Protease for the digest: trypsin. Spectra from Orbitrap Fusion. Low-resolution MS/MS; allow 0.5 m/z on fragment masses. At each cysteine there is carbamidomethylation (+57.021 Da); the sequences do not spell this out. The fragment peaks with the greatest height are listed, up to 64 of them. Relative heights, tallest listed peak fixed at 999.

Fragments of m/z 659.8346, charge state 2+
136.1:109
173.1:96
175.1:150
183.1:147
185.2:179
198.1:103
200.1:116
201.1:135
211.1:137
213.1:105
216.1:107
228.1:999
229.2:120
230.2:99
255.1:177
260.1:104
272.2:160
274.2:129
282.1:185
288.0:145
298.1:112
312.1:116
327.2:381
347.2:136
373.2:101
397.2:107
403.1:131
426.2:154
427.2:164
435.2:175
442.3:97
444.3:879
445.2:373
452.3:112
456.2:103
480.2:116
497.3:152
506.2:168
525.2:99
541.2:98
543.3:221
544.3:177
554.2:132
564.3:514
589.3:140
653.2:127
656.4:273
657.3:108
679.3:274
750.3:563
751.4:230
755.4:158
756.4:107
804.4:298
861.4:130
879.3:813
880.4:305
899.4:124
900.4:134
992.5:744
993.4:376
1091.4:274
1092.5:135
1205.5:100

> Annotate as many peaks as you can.
y1: 175.1
y2: 272.2
y3: 435.2
y4: 564.3
y5: 679.3
y6: 750.3
y7: 879.3
y8: 992.5
y9: 1091.4
y10: 1205.5
b2: 228.1
b3: 327.2
b7: 755.4
y2-NH3: 255.1
y7-H2O: 861.4
b2-NH3: 211.1
a2: 200.1
immonium Y: 136.1
y6 isotope: 751.4
y7 isotope: 880.4
y8 isotope: 993.4
y9 isotope: 1092.5

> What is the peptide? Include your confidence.
LNVLEADEYPR
Chance of being right: 0.99
Close rivals: none in contention

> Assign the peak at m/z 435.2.
The ion observed at m/z 435.2 is y3. It represents the last 3 residues (YPR), charge 1+.

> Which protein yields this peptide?
Cysteine--tRNA ligase (cysS, Q10XJ9), residues 104 to 114.

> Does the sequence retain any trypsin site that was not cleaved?
None present.